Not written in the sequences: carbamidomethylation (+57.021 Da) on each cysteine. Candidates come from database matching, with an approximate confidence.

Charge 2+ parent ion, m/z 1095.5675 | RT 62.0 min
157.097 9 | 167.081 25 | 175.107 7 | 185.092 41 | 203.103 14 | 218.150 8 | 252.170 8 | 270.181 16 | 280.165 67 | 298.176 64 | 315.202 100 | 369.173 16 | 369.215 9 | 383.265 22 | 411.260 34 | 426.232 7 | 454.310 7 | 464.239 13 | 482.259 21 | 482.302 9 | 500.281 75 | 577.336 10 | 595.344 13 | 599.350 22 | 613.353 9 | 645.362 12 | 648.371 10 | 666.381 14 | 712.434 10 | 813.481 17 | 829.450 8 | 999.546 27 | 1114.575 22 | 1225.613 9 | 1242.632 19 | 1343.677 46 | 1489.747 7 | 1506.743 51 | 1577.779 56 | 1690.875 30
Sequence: TTPSIIAYTQDGETLVGQPAK, 99%
PTMs: none
Molecular formula: C96H156N24O34
Mass error: -0.5 ppm
Cleavages seen: 12 of 20
From protein: Chaperone protein DnaK (dnaK, P0A6Z0)
Protein positions: 35-55
Residues the ladder does not order: P3-I6, G12-E13, V16-Q18, A20-K21
Annotation:
  157.10 internal VG
  175.11 a2
  185.09 b2-H2O
  203.10 b2
  218.15 y2
  270.18 internal LVG
  298.18 y3-NH3
  315.20 y3
  369.17 b4-H2O
  411.26 internal PSII
  426.23 y4-NH3
  482.26 b5-H2O
  595.34 b6-H2O
  599.35 y6
  613.35 b6
  645.36 internal PSIIAY
  666.38 b7-H2O
  712.43 y7
  813.48 y8
  829.45 b8-H2O
  999.55 y10
  1114.58 y11
  1225.61 y12-NH3
  1242.63 y12
  1343.68 y13
  1506.74 y14
  1577.78 y15

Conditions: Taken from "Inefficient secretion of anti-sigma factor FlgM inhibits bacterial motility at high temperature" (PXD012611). Sample from Escherichia coli. Experimental condition: run type: fraction series; material: cells; pool: peptides of all growth temperatures (37°C and 42°C); extract: high pH reversed-phase peptide fraction. The sample was digested using trypsin. MS/MS acquired on Q Exactive.